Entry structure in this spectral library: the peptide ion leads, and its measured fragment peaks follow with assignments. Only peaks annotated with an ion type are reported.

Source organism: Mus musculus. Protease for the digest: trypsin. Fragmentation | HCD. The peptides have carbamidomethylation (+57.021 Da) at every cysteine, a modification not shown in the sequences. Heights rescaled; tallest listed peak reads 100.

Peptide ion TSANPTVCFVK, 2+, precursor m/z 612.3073
	120.081[7] = imm F
	129.102[19] = y1-H2O
	130.086[8] = y1-NH3
	131.081[5] = internal-SA-CO
	141.066[6] = internal-SA-H2O
	147.113[18] = y1
	158.092[6] = internal-AN-CO
	159.076[7] = internal-SA
	161.092[32] = a2
	171.076[43] = b2-H2O
	171.113[4] = internal-PT-CO
	186.087[9] = internal-AN
	189.087[31] = b2
	199.108[3] = internal-PT
	242.114[36] = b3-H2O
	246.181[6] = y2
	260.124[9] = b3
	273.119[5] = internal-SAN
	308.106[5] = internal-CF
	374.167[7] = b4
	393.250[8] = y3
	407.175[7] = internal-VCF
	425.728[26] = y7²⁺
	458.207[6] = internal-PTVC
	553.280[26] = y4
	605.275[9] = internal-PTVCF
	652.349[14] = y5
	704.344[8] = internal-PTVCFV
	753.397[17] = y6
	832.439[6] = y7-H2O
	850.450[100] = y7
	964.492[18] = y8
	1035.530[15] = y9
Confidence: secure

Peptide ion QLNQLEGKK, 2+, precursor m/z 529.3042
	101.071[34] = a1
	102.055[8] = imm E
	129.102[100] = y1-H2O
	130.086[36] = y1-NH3
	147.113[54] = y1
	186.124[40] = internal-GK
	214.155[59] = a2
	224.139[21] = b2-H2O
	225.123[21] = b2-NH3
	242.150[14] = b2
	243.109[24] = internal-NQ
	275.208[9] = y2
	297.156[7] = internal-EGK-H2O
	315.166[8] = internal-EGK
	332.229[44] = y3
	338.182[9] = b3-H2O
	339.167[32] = b3-NH3
	356.193[31] = b3
	408.733[7] = y7²⁺
	443.261[16] = y4-H2O
	456.251[5] = b8²⁺
	461.272[34] = y4
	466.241[14] = b4-H2O
	467.224[20] = b4-NH3
	520.299[70] = p-H2O²⁺
	574.356[43] = y5
	579.325[12] = b5-H2O
	580.306[5] = b5-NH3
	684.404[7] = y6-H2O
	685.388[18] = y6-NH3
	702.415[17] = y6
	708.368[18] = b6-H2O
	765.389[11] = b7-H2O
	799.431[15] = y7-NH3
	816.458[78] = y7
	893.484[13] = b8-H2O
	929.543[17] = y8
Confidence: secure